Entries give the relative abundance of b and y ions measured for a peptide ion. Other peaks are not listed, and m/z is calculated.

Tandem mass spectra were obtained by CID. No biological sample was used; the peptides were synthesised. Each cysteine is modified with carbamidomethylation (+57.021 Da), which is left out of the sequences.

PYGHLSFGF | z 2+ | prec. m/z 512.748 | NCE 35
(166.086) 31 <y(1)>
(223.108) 41 <y(2)>
(261.123) 6 <b(2)>
(284.648) 4 <b(5)++>
(318.145) 3 <b(3)>
(328.164) 12 <b(6)++>
(370.176) 31 <y(3)>
(401.698) 13 <b(7)++>
(430.208) 71 <b(8)++>
(455.204) 35 <b(4)>
(457.208) 41 <y(4)>
(464.222) 1 <y(8)++>
(568.288) 100 <b(5)>
(570.292) 25 <y(5)>
(655.320) 51 <b(6)>
(707.351) 3 <y(6)>
(764.373) 30 <y(7)>
(802.388) 47 <b(7)>
(859.410) 43 <b(8)>
(927.436) 14 <y(8)>

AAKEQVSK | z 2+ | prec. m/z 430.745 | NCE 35
(143.081) 5 <b(2)>
(147.113) 8 <y(1)>
(200.613) 2 <b(4)++>
(234.145) 14 <y(2)>
(271.176) 4 <b(3)>
(314.177) 1 <b(6)++>
(333.213) 7 <y(3)>
(357.693) 2 <b(7)++>
(359.708) 100 <y(6)++>
(395.227) 49 <y(7)++>
(400.219) 13 <b(4)>
(461.272) 13 <y(4)>
(528.278) 6 <b(5)>
(590.314) 57 <y(5)>
(627.346) 14 <b(6)>
(714.378) 10 <b(7)>
(718.409) 28 <y(6)>
(789.446) 2 <y(7)>

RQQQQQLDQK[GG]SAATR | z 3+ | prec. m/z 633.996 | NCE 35
(271.146) 5 <b(4)++>
(276.167) 9 <y(2)>
(285.167) 11 <b(2)>
(335.175) 11 <b(5)++>
(347.204) 28 <y(3)>
(374.209) 9 <y(6)++>
(399.204) 11 <b(6)++>
(413.226) 17 <b(3)>
(418.241) 30 <y(4)>
(438.238) 21 <y(7)++>
(455.746) 19 <b(7)++>
(495.752) 26 <y(8)++>
(505.273) 100 <y(5)>
(513.260) 6 <b(8)++>
(541.284) 27 <b(4)>
(552.294) 11 <y(9)++>
(577.289) 3 <b(9)++>
(616.323) 10 <y(10)++>
(669.343) 25 <b(5)>
(698.358) 23 <b(10)++>
(741.874) 10 <b(11)++>
(744.382) 3 <y(12)++>
(747.411) 24 <y(6)>
(777.393) 9 <b(12)++>
(797.401) 32 <b(6)>
(808.411) 2 <y(13)++>
(812.911) 6 <b(13)++>
(863.435) 10 <b(14)++>
(875.469) 16 <y(7)>
(910.485) 35 <b(7)>
(990.496) 34 <y(8)>
(1025.512) 38 <b(8)>
(1103.580) 11 <y(9)>
(1153.571) 10 <b(9)>
(1231.639) 2 <y(10)>

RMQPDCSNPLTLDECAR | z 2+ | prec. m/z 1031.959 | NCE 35
(406.187) 14 <y(3)>
(416.207) 6 <b(3)>
(513.260) 1 <b(4)>
(535.229) 80 <y(4)>
(600.268) 2 <b(10)++>
(628.287) 100 <b(5)>
(638.304) 1 <y(11)++>
(650.256) 8 <y(5)>
(763.340) 5 <y(6)>
(764.848) 2 <b(13)++>
(788.318) 4 <b(6)>
(824.359) 4 <y(14)++>
(829.369) 2 <b(14)++>
(864.388) 5 <y(7)>
(875.350) 3 <b(7)>
(944.903) 4 <b(16)++>
(989.393) 26 <b(8)>
(1074.525) 18 <y(9)>
(1188.568) 5 <y(10)>
(1199.530) 10 <b(10)>
(1275.600) 7 <y(11)>
(1300.577) 4 <b(11)>
(1413.661) 9 <b(12)>
(1435.630) 83 <y(12)>
(1528.688) 66 <b(13)>
(1647.710) 5 <y(14)>
(1657.731) 9 <b(14)>
(1888.799) 5 <b(16)>
(1906.809) 3 <y(16)>

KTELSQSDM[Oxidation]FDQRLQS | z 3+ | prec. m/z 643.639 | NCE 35
(234.108) 6 <y(2)>
(347.193) 2 <y(3)>
(359.193) 2 <b(3)>
(445.217) 2 <b(8)++>
(447.227) 4 <y(7)++>
(472.277) 9 <b(4)>
(503.294) 6 <y(4)>
(518.734) 13 <b(9)++>
(520.745) 4 <y(8)++>
(559.309) 9 <b(5)>
(578.259) 11 <y(9)++>
(592.269) 15 <b(10)++>
(621.775) 23 <y(10)++>
(631.352) 62 <y(5)>
(649.782) 4 <b(11)++>
(687.367) 9 <b(6)>
(713.811) 13 <b(12)++>
(729.320) 11 <y(12)++>
(746.379) 11 <y(6)>
(774.399) 9 <b(7)>
(785.862) 4 <y(13)++>
(791.862) 34 <b(13)++>
(848.404) 100 <b(14)++>
(850.383) 4 <y(14)++>
(889.426) 9 <b(8)>
(893.448) 6 <y(7)>
(900.907) 17 <y(15)++>
(912.433) 60 <b(15)++>
(1036.462) 6 <b(9)>

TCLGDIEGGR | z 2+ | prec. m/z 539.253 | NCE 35
(232.140) 1 <y(2)>
(262.086) 39 <b(2)>
(289.162) 10 <y(3)>
(375.170) 18 <b(3)>
(408.714) 3 <y(8)++>
(418.204) 18 <y(4)>
(432.191) 5 <b(4)>
(488.729) 10 <y(9)++>
(531.289) 16 <y(5)>
(547.218) 4 <b(5)>
(646.315) 11 <y(6)>
(660.302) 6 <b(6)>
(703.337) 76 <y(7)>
(789.345) 6 <b(7)>
(816.421) 100 <y(8)>

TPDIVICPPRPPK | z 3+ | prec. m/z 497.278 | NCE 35
(171.113) 7 <y(3)++>
(199.108) 10 <b(2)>
(314.135) 17 <b(3)>
(341.218) 7 <y(3)>
(346.216) 24 <y(6)++>
(426.231) 31 <y(7)++>
(427.219) 28 <b(4)>
(482.773) 31 <y(8)++>
(526.287) 17 <b(5)>
(532.308) 100 <y(9)++>
(575.308) 10 <b(10)++>
(588.850) 41 <y(10)++>
(594.372) 14 <y(5)>
(623.834) 3 <b(11)++>
(639.371) 31 <b(6)>
(646.363) 97 <y(11)++>
(672.361) 24 <b(12)++>
(691.425) 62 <y(6)>
(694.890) 21 <y(12)++>
(799.402) 3 <b(7)>
(851.456) 10 <y(7)>

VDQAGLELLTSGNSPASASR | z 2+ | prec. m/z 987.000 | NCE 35
(333.188) 3 <y(3)>
(414.198) 2 <b(4)>
(420.220) 9 <y(4)>
(491.257) 2 <y(5)>
(584.304) 6 <b(6)>
(588.310) 59 <y(6)>
(675.342) 36 <y(7)>
(695.352) 4 <y(14)++>
(713.346) 11 <b(7)>
(789.385) 20 <y(8)>
(815.923) 2 <y(17)++>
(826.430) 25 <b(8)>
(846.406) 78 <y(9)>
(879.953) 8 <y(18)++>
(933.438) 77 <y(10)>
(939.515) 53 <b(9)>
(1034.486) 100 <y(11)>
(1040.562) 18 <b(10)>
(1127.594) 14 <b(11)>
(1147.570) 50 <y(12)>
(1184.616) 7 <b(12)>
(1260.654) 33 <y(13)>
(1298.659) 19 <b(13)>
(1385.691) 43 <b(14)>
(1389.697) 27 <y(14)>
(1502.781) 4 <y(15)>
(1553.781) 9 <b(16)>
(1559.802) 10 <y(16)>
(1630.839) 3 <y(17)>
(1640.813) 5 <b(17)>
(1711.850) 11 <b(18)>
(1798.882) 5 <b(19)>

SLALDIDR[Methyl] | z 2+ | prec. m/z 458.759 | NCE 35
(189.135) 1 <y(1)>
(201.123) 37 <b(2)>
(272.160) 27 <b(3)>
(304.162) 6 <y(2)>
(358.701) 10 <y(6)++>
(385.245) 23 <b(4)>
(415.243) 1 <y(7)++>
(417.246) 11 <y(3)>
(500.271) 7 <b(5)>
(532.273) 48 <y(4)>
(613.356) 3 <b(6)>
(645.357) 37 <y(5)>
(716.394) 100 <y(6)>
(728.383) 2 <b(7)>

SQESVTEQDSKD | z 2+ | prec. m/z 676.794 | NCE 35
(216.098) 17 <b(2)>
(262.140) 5 <y(2)>
(345.140) 31 <b(3)>
(349.172) 26 <y(3)>
(432.173) 6 <b(4)>
(461.212) 1 <y(8)++>
(464.199) 28 <y(4)>
(531.241) 30 <b(5)>
(569.249) 4 <y(10)++>
(592.257) 37 <y(5)>
(610.276) 31 <b(11)++>
(632.289) 21 <b(6)>
(633.278) 21 <y(11)++>
(721.300) 22 <y(6)>
(761.331) 12 <b(7)>
(822.348) 100 <y(7)>
(889.390) 26 <b(8)>
(921.416) 22 <y(8)>
(1004.417) 23 <b(9)>
(1008.448) 63 <y(9)>
(1091.449) 17 <b(10)>
(1137.491) 70 <y(10)>

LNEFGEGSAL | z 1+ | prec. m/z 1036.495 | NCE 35
(476.235) 4 <y(5)>
(504.245) 3 <b(4)>
(533.257) 29 <y(6)>
(561.267) 5 <b(5)>
(680.325) 24 <y(7)>
(690.309) 26 <b(6)>
(747.331) 13 <b(7)>
(809.368) 24 <y(8)>
(834.363) 39 <b(8)>
(905.400) 100 <b(9)>
(923.411) 7 <y(9)>

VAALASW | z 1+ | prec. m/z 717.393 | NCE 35
(205.097) 1 <y(1)>
(242.150) 11 <b(3)>
(292.129) 8 <y(2)>
(355.234) 25 <b(4)>
(363.166) 9 <y(3)>
(426.271) 100 <b(5)>
(476.250) 16 <y(4)>
(513.303) 68 <b(6)>
(547.287) 21 <y(5)>

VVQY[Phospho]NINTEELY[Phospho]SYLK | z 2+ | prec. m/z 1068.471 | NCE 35
(327.203) 2 <b(3)>
(423.260) 4 <y(3)>
(510.292) 18 <y(4)>
(570.232) 17 <b(4)>
(613.273) 2 <y(9)++>
(670.294) 1 <y(10)++>
(684.275) 14 <b(5)>
(726.837) 2 <y(11)++>
(753.322) 41 <y(5)>
(797.359) 55 <b(6)>
(866.406) 33 <y(6)>
(905.373) 3 <y(13)++>
(911.402) 18 <b(7)>
(969.402) 29 <y(14)++>
(995.449) 19 <y(7)>
(1012.450) 15 <b(8)>
(1018.936) 29 <y(15)++>
(1124.491) 22 <y(8)>
(1141.493) 11 <b(9)>
(1225.539) 48 <y(9)>
(1270.535) 13 <b(10)>
(1339.582) 100 <y(10)>
(1383.619) 20 <b(11)>
(1452.666) 28 <y(11)>
(1566.709) 31 <y(12)>
(1626.649) 12 <b(12)>
(1713.681) 1 <b(13)>
(1809.738) 20 <y(13)>
(1876.744) 2 <b(14)>
(1989.828) 2 <b(15)>